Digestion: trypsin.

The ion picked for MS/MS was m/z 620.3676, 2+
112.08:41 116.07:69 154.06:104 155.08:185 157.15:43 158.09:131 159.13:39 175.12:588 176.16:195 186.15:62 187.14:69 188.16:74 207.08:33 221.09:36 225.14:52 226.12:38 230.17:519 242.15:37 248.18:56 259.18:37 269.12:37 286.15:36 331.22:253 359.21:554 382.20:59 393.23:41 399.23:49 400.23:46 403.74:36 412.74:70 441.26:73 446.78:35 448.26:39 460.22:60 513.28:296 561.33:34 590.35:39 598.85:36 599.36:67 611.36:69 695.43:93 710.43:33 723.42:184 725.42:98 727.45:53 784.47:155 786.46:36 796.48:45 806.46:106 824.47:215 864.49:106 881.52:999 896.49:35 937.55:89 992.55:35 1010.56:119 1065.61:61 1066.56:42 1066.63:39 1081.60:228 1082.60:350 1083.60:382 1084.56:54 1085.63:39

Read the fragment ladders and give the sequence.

The precursor ion at m/z 620.3676 carries charge 2+, so its neutral mass is 1238.721 Da.

y ladder (C-terminus first), start = water + proton (19.018):
y1 175.12: +156.10 = R
y 727.45: +552.33 = an unread stretch
y 784.47: +57.02 = G
y 881.52: +97.05 = P
Beyond the last y ion, up to the whole peptide (MH+): 358.21 = E with the terminal +229.16

We read the b series from the N-terminus, starting from a proton (1.007):
b1 359.21: +358.20 = E with the terminal +229.16
b3 513.28: +154.07 = perhaps G + P (order unknown)
b5 723.42: +210.14 = perhaps L/I + P (order unknown)
b6 824.47: +101.05 = T
b7 937.55: +113.08 = L/I
b8 1065.61: +128.06 = Q
What is left from the last b ion to MH+ less water: 156.11 = R

That gives (tmt)-EPG(210.14 Da)TLQR; these steps do not settle the rest. Mass does not tell L from I, so L stands for either.

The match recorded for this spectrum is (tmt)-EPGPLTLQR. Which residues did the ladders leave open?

210.14 Da is PL, whose residues add up to 210.137.
The peptide's calculated mass is 1238.719 Da.

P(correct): 0.99
Ions assigned:
R-NH3 immonium 112.08
PG internal 155.08
y1-NH3 158.09
y1 175.12
intact tag 230.17
LQ internal 242.15
y2-NH3 286.15
a1 331.22
b1 359.21
y3-NH3 399.23
y8(2+) 441.26
b3 513.28
precursor-H2O(2+) 611.36
a5 695.43
b5 723.42
y6 727.45
y7 784.47
a6 796.48
b6-H2O 806.46
b6 824.47
y8-NH3 864.49
y8 881.52
b7 937.55
b8 1065.61